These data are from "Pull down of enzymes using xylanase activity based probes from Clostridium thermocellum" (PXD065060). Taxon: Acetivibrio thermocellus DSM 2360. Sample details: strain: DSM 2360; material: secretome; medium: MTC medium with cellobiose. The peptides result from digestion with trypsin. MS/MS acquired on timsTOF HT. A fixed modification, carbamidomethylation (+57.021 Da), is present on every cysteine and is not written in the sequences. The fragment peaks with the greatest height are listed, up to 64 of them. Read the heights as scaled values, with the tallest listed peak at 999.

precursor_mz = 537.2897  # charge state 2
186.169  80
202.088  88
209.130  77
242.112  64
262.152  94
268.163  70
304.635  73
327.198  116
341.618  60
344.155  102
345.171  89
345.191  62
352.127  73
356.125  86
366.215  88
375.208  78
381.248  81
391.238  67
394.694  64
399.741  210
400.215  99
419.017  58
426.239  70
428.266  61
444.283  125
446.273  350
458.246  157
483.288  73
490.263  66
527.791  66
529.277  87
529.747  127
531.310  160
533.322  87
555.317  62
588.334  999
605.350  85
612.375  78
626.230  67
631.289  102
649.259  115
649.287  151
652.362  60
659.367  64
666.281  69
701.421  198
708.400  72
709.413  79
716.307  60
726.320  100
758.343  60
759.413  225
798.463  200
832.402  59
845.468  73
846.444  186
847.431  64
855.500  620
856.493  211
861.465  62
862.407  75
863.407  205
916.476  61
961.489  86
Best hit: SMGPIGSPISK - almost certain, 99%
PTMs: none; Chemical formula: C46H80N12O15S; Theoretical neutral mass: 1072.5587 Da; Matched intensity: 33%; Bond coverage: 6 of 10; Protein match: Phosphoenolpyruvate carboxykinase [GTP] (pckG, A3DJE3); Taxon: Acetivibrio thermocellus; Order not fixed by the main ion series: S1-M2, P8-K11
Ion assignments:
186.169  80 <unassigned>
202.088  88 <unassigned>
209.130  77 <unassigned>
242.112  64 <internal GSP>
262.152  94 <unassigned>
268.163  70 <unassigned>
304.635  73 <unassigned>
327.198  116 <unassigned>
341.618  60 <unassigned>
344.155  102 <unassigned>
345.171  89 <unassigned>
345.191  62 <unassigned>
352.127  73 <unassigned>
356.125  86 <unassigned>
366.215  88 <unassigned>
375.208  78 <unassigned>
381.248  81 <unassigned>
391.238  67 <unassigned>
394.694  64 <unassigned>
399.741  210 <y(8)++>
400.215  99 <unassigned>
419.017  58 <unassigned>
426.239  70 <unassigned>
428.266  61 <unassigned>
444.283  125 <y(4)>
446.273  350 <unassigned>
458.246  157 <unassigned>
483.288  73 <unassigned>
490.263  66 <unassigned>
527.791  66 <unassigned>
529.277  87 <unassigned>
529.747  127 <unassigned>
531.310  160 <y(5)>
533.322  87 <unassigned>
555.317  62 <unassigned>
588.334  999 <y(6)>
605.350  85 <unassigned>
612.375  78 <unassigned>
626.230  67 <unassigned>
631.289  102 <unassigned>
649.259  115 <unassigned>
649.287  151 <unassigned>
652.362  60 <unassigned>
659.367  64 <unassigned>
666.281  69 <unassigned>
701.421  198 <y(7)>
708.400  72 <unassigned>
709.413  79 <unassigned>
716.307  60 <unassigned>
726.320  100 <unassigned>
758.343  60 <unassigned>
759.413  225 <unassigned>
798.463  200 <y(8)>
832.402  59 <unassigned>
845.468  73 <unassigned>
846.444  186 <unassigned>
847.431  64 <unassigned>
855.500  620 <y(9)>
856.493  211 <unassigned>
861.465  62 <unassigned>
862.407  75 <unassigned>
863.407  205 <unassigned>
916.476  61 <unassigned>
961.489  86 <unassigned>